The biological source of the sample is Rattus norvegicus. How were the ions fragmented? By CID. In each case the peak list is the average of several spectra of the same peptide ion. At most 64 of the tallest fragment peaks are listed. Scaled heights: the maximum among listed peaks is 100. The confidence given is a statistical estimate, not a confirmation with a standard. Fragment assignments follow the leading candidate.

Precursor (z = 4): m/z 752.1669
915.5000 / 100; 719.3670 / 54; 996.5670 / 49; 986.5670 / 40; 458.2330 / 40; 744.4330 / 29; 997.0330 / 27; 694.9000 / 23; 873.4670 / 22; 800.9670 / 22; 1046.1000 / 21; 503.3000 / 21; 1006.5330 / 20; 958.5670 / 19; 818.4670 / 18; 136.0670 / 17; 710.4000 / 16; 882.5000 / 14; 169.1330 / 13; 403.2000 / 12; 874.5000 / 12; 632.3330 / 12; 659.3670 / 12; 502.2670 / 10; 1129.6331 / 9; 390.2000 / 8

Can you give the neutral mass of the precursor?
3004.638 Da. Working: subtract the proton mass 1.00728 from the m/z, then multiply by 4.

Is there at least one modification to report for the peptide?
No, nothing to report.

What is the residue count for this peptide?
It contains 26 residues.

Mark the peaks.
390.2000 -> y3+, 503.3000 -> y4+, 632.3330 -> y5+, 719.3670 -> y6+, 818.4670 -> y7+, 915.5000 -> y8+, 458.2330 -> y8++, 710.4000 -> b6+, 873.4670 -> b7+, 986.5670 -> b8+, 659.3670 -> b11++, 694.9000 -> b12++, 744.4330 -> b13++, 800.9670 -> b14++, 882.5000 -> b15++, 996.5670 -> b17++, 1046.1000 -> b18++, 958.5670 -> a8+

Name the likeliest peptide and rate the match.
RLTLPEYLPPHAVIYIDVPVSEIQSR, firm